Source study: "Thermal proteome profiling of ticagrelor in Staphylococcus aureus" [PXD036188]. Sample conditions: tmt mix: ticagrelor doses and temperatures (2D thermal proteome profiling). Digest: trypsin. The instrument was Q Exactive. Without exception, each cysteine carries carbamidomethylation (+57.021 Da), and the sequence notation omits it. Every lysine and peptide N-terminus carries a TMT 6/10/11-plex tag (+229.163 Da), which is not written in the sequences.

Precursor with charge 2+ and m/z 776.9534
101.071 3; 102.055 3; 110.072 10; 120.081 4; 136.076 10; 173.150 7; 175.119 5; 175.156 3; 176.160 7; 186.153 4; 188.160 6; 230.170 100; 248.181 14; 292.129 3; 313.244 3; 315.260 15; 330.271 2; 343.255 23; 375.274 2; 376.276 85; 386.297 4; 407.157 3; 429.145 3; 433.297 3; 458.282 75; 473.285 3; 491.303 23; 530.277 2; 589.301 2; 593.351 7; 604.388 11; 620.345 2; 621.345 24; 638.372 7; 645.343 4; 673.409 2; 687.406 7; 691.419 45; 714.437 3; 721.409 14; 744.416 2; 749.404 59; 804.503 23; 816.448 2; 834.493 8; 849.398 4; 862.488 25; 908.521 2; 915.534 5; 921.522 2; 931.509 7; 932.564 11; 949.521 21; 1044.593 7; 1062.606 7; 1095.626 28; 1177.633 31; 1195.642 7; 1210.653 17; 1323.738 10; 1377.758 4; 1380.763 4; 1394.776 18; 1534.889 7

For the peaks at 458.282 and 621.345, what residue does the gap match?
The gap comes to 163.063. The residue that fits is tyrosine (Y), residue mass 163.063.

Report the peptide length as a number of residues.
Peptide length = 9 residues.

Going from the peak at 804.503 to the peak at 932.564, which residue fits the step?
The residue matching the gap of 128.061 is glutamine (Q), residue mass 128.059.

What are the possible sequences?
LDYQISIDK (0.99)

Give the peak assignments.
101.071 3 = imm Q; 102.055 3 = ?; 110.072 10 = ?; 120.081 4 = ?; 136.076 10 = imm Y; 173.150 7 = ?; 175.119 5 = ?; 175.156 3 = ?; 176.160 7 = ?; 186.153 4 = ?; 188.160 6 = ?; 230.170 100 = whole tag; 248.181 14 = ?; 292.129 3 = internal YQ; 313.244 3 = ?; 315.260 15 = a1; 330.271 2 = ?; 343.255 23 = b1; 375.274 2 = ?; 376.276 85 = y1; 386.297 4 = ?; 407.157 3 = internal DYQ; 429.145 3 = ?; 433.297 3 = ?; 458.282 75 = b2; 473.285 3 = ?; 491.303 23 = y2; 530.277 2 = ?; 589.301 2 = ?; 593.351 7 = a3; 604.388 11 = y3; 620.345 2 = ?; 621.345 24 = b3; 638.372 7 = ?; 645.343 4 = ?; 673.409 2 = y4-H2O; 687.406 7 = ?; 691.419 45 = y4; 714.437 3 = ?; 721.409 14 = a4; 744.416 2 = ?; 749.404 59 = b4; 804.503 23 = y5; 816.448 2 = ?; 834.493 8 = a5; 849.398 4 = ?; 862.488 25 = b5; 908.521 2 = ?; 915.534 5 = y6-NH3; 921.522 2 = a6; 931.509 7 = b6-H2O; 932.564 11 = y6; 949.521 21 = b6; 1044.593 7 = b7-H2O; 1062.606 7 = b7; 1095.626 28 = y7; 1177.633 31 = b8; 1195.642 7 = ?; 1210.653 17 = y8; 1323.738 10 = ?; 1377.758 4 = ?; 1380.763 4 = ?; 1394.776 18 = ?; 1534.889 7 = ?

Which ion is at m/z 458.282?
The signal at m/z 458.282 is annotated b2: the first 2 residues (LD), charge 1+.

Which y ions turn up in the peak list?
y1, y2, y3, y4, y5, y6, y7 and y8.

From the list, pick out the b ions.
b1, b2, b3, b4, b5, b6, b7 and b8.